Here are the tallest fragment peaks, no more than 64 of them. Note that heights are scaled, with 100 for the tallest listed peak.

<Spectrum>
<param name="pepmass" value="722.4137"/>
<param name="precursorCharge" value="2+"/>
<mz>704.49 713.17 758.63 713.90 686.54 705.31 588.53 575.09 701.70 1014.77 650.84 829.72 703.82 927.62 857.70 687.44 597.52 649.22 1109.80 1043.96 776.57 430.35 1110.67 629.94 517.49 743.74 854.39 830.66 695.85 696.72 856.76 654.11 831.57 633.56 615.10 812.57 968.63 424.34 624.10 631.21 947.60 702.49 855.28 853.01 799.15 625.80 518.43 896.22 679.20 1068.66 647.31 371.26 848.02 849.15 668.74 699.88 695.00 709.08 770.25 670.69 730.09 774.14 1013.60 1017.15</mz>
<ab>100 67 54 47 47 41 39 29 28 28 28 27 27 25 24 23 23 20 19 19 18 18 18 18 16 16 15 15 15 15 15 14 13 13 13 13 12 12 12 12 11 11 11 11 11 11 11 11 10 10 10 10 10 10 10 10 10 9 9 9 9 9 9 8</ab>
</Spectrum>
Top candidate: [Acetyl]-SASLTIAGLASLAAR
Confidence: 99%
Modified residues: acetylation on the N-terminus; Calculated monoisotopic mass: 1442.8093 Da; Matched intensity: 39%; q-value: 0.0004; From protein: NADH dehydrogenase [ubiquinone] 1 beta subcomplex subunit 9 (SELMODRAFT_448879, D8TAY1); Residues: 2-16; Organism: Selaginella moellendorffii; Residues the ladder does not order: S1-L4, T5-I6, L12-R15
Peak identities: y4 = 430.35, y5 = 517.49, y6 = 588.53, b6-18 = 597.52, b7 = 686.54, b7 isotope = 687.44, y7 = 701.70, precursor-18(2+) = 713.17, b8 = 743.74, y8 = 758.63, y9 = 829.72, y9 isotope = 830.66, b9 = 856.76, b10 = 927.62, b11 = 1014.77, y11 = 1043.96, b12-18 = 1109.80

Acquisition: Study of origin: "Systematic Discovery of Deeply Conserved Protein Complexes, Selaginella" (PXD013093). Organism(s): Selaginella moellendorffii. Conditions of this sample: run type: fraction series; material: green tissue; extract: native protein extract, size exclusion chromatography; fraction: SEC fraction 33. Protease: trypsin. Instrument of acquisition: Orbitrap Fusion Lumos. The fragment scans are low resolution (about ±0.5 m/z).